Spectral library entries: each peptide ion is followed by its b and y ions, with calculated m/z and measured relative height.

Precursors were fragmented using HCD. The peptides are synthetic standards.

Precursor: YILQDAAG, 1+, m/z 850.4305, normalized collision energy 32
    [704.361:40] b6
    [633.324:80] b5
    [518.297:50] b4
    [461.199:70] y5
    [390.239:200] b3
    [333.140:30] y4
    [277.155:999] b2
    [218.114:20] y3
    [147.076:60] y2

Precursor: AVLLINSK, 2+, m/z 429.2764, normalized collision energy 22
    [786.508:10] y7
    [687.440:999] y6
    [574.356:420] y5
    [461.272:390] y4
    [397.281:50] b4
    [393.758:40] y7(2+)
    [348.188:100] y3
    [344.224:370] y6(2+)
    [284.197:260] b3
    [234.145:20] y2
    [171.113:729] b2

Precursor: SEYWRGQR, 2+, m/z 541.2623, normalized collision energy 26
    [907.406:280] b7
    [722.326:100] b5
    [566.225:20] b4
    [433.225:999] y6(2+)
    [380.145:110] b3
    [360.199:150] y3
    [217.082:300] b2
    [175.119:300] y1

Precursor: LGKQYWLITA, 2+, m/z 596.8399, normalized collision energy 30
    [1079.588:20] y9
    [1002.577:260] b8
    [889.493:539] b7
    [776.409:230] b6
    [603.350:10] y5
    [590.330:100] b5
    [552.316:70] b9(2+)
    [501.792:60] b8(2+)
    [445.250:200] b7(2+)
    [427.266:70] b4
    [388.708:70] b6(2+)
    [304.187:80] y3
    [299.208:40] b3
    [191.103:999] y2
    [171.113:20] b2

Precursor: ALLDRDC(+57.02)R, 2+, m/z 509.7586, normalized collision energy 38
    [684.367:559] b6
    [569.341:70] b5
    [450.177:50] y3
    [417.698:40] y6(2+)
    [361.156:30] y5(2+)
    [335.150:999] y2
    [303.642:260] y4(2+)
    [185.128:210] b2
    [175.119:90] y1

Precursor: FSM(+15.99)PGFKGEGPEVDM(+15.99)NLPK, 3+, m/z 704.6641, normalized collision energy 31
    [1301.604:120] y12
    [1244.583:20] y11
    [1115.540:150] y10
    [1058.519:80] y9
    [1054.466:40] b10
    [983.440:50] b18(2+)
    [982.958:20] y18(2+)
    [961.466:50] y8
    [939.442:40] y17(2+)
    [865.925:999] y16(2+)
    [832.423:140] y7
    [817.398:70] y15(2+)
    [788.887:60] y14(2+)
    [733.355:200] y6
    [715.353:90] y13(2+)
    [618.328:140] y5
    [558.274:20] y10(2+)
    [529.763:110] y9(2+)
    [471.293:20] y4
    [416.715:20] y7(2+)
    [382.143:180] b3
    [367.181:10] y6(2+)
    [357.250:60] y3
    [244.166:659] y2
    [235.108:120] b2
    [147.113:80] y1

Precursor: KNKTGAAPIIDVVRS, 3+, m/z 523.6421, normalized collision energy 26
    [898.536:140] y8
    [881.520:120] b9
    [801.483:130] y7
    [720.912:70] y14(2+)
    [688.399:649] y6
    [671.383:410] b7
    [663.891:20] y13(2+)
    [604.854:30] b12(2+)
    [600.346:50] b6
    [575.315:709] y5
    [555.319:150] b11(2+)
    [497.806:280] b10(2+)
    [485.290:60] y9(2+)
    [460.288:210] y4
    [449.771:999] y8(2+)
    [441.264:739] b9(2+)
    [384.722:519] b8(2+)
    [371.240:30] b3
    [361.219:120] y3
    [344.703:140] y6(2+)
    [336.195:100] b7(2+)
    [288.161:10] y5(2+)
    [262.151:20] y2
    [243.145:20] b2
    [106.050:20] y1